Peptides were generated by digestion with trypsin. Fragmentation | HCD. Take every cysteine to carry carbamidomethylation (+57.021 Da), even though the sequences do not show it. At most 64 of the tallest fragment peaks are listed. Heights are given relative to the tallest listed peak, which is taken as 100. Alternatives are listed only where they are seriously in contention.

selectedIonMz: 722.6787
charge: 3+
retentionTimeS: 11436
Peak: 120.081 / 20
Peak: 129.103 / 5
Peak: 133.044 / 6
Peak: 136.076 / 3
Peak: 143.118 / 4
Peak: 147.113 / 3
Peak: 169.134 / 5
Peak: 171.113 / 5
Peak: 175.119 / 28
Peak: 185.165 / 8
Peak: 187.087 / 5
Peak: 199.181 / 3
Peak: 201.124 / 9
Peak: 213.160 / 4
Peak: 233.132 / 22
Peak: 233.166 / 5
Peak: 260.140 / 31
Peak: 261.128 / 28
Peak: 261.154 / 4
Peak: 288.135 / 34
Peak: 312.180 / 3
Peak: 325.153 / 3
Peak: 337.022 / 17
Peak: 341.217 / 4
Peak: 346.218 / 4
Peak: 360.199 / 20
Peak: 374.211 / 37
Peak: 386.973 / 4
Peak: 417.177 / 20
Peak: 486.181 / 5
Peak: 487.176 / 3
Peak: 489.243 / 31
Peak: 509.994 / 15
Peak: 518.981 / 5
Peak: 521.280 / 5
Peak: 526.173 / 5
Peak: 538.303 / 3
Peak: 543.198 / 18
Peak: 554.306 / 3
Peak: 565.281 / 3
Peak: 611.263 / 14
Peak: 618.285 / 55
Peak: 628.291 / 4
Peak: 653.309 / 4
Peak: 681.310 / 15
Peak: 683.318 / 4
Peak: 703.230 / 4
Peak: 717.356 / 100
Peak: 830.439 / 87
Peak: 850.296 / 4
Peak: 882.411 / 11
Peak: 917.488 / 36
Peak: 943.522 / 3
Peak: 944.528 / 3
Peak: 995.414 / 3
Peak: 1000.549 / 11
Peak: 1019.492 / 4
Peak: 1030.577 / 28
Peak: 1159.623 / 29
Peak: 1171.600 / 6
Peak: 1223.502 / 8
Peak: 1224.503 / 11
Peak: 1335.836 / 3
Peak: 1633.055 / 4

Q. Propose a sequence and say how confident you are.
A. M[Oxidation]LLFCPGCGNGLIVEEGQR (prob. 99%)

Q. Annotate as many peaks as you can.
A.
120.081  imm. F
133.044  imm. C(cam)
143.118  int. GL-CO
171.113  int. GL
175.119  y1+
185.165  int. IV-CO
213.160  int. IV
233.132  a2+
261.128  b2+
346.218  a3+
360.199  y3+
374.211  b3+
486.181  int. PGCGN
489.243  y4+
521.280  b4+
543.198  int. PGCGNG
618.285  y5+
681.310  b5+
717.356  y6+
830.439  y7+
943.522  y8+
944.528  y8+ M+1
995.414  b8+
1000.549  y9+
1171.600  y11+
1223.502  b11+
1224.503  b11+ M+1

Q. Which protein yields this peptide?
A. DNA-directed RNA polymerase III subunit RPC10 (POLR3K, Q9Y2Y1), residues 1 to 19.

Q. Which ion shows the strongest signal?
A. m/z 717.356 = y6+; the last 6 residues (VEEGQR), charge 1+.